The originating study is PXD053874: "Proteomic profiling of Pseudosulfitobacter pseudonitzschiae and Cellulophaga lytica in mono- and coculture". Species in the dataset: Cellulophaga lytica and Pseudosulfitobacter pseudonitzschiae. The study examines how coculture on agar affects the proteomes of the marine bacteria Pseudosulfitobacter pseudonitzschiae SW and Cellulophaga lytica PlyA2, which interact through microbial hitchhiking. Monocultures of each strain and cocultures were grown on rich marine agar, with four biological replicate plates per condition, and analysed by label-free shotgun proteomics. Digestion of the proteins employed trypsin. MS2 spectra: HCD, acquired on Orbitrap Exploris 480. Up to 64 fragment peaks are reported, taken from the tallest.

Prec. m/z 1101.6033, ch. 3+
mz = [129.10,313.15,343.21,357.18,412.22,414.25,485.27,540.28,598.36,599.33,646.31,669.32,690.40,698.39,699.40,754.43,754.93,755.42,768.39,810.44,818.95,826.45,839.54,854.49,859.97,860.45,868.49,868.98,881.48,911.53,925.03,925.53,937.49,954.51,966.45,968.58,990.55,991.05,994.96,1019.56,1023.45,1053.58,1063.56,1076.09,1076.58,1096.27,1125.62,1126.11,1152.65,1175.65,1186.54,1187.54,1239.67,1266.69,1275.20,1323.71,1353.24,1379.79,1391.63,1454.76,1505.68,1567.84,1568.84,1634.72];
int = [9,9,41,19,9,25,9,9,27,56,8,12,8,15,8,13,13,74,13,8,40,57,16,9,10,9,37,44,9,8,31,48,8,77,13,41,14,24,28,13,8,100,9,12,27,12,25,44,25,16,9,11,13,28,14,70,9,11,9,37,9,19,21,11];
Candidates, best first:
#1 GALDKIKLEPSQVQEVLMGNVVQAGVGQAPAR	0.99
Chemical formula: C143H244N42O45S
Precursor error: +1.9 ppm
Measured neutral mass: 3301.788 Da
Annotation: 343.21 = y3, 414.25 = y4, 599.33 = y6, 698.39 = y7, 755.42 = y8, 826.45 = y9, 954.51 = y10, 1053.58 = y11, 1266.69 = y13, 1323.71 = y14, 1454.76 = y15, 1567.84 = y16, 357.18 = b4, 485.27 = b5, 598.36 = b6, 839.54 = b8, 968.58 = b9, 1379.79 = b13, 690.40 = b13++, 754.43 = b14++, 818.95 = b15++, 868.49 = b16++, 925.03 = b17++, 990.55 = b18++, 1125.62 = b21++, 937.49 = y10-NH3, 810.44 = b15-NH3++, 859.97 = b16-NH3++, 313.15 = PSQ internal, 412.22 = PSQV internal, 540.28 = PSQVQ internal, 669.32 = PSQVQE internal, 754.93 = b14++ 13C, 868.98 = b16++ 13C, 925.53 = b17++ 13C, 991.05 = b18++ 13C, 1126.11 = b21++ 13C, 1568.84 = y16 13C